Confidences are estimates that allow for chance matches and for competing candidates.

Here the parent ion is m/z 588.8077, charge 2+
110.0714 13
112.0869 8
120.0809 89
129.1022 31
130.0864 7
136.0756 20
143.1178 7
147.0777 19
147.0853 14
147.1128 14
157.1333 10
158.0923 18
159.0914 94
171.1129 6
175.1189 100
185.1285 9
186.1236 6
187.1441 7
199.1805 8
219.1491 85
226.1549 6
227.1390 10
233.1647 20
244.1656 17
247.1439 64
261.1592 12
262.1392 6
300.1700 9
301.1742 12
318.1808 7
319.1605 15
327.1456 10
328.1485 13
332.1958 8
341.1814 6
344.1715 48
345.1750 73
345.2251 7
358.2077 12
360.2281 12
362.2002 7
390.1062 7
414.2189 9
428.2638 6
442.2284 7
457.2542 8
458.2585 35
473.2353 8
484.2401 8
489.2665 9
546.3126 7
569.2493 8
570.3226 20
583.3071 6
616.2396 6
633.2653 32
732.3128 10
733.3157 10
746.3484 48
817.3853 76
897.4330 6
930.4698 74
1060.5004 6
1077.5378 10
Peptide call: VFLALC[+57.0215]DNPK
Reliability: almost certain
Lower-ranked matches: none
Molecular formula: C53H85N13O15S
Matched intensity: 50%
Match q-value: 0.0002
Protein match: Protein unc-45 homolog B (UNC45B, Q8IWX7)
Location: 656-665
Measured neutral mass: 1175.601 Da
Order not shown by the fragments: none
Peaks accounted for: 147.1128 -> y(1) | 244.1656 -> y(2) | 358.2077 -> y(3) | 473.2353 -> y(4) | 633.2653 -> y(5) | 746.3484 -> y(6) | 817.3853 -> y(7) | 930.4698 -> y(8) | 1077.5378 -> y(9) | 247.1439 -> b(2) | 360.2281 -> b(3) | 129.1022 -> y(1)-H2O | 130.0864 -> y(1)-NH3 | 226.1549 -> y(2)-H2O | 227.1390 -> y(2)-NH3 | 341.1814 -> y(3)-NH3 | 616.2396 -> y(5)-NH3 | 219.1491 -> a(2) | 157.1333 -> int. LA-CO | 185.1285 -> int. LA | 233.1647 -> int. FL-CO | 261.1592 -> int. FL | 332.1958 -> int. FLA | 390.1062 -> int. C[+57.0215]DN | 120.0809 -> immonium F

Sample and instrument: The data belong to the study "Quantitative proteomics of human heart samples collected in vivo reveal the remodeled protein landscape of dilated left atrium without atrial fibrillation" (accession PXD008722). Species sampled: Homo sapiens. Conditions of this sample: material: right atrium biopsy; clinical group: mitral valve regurgitation; fraction: 6. The digesting enzyme was trypsin. Instrument: Q Exactive (fragmentation by HCD).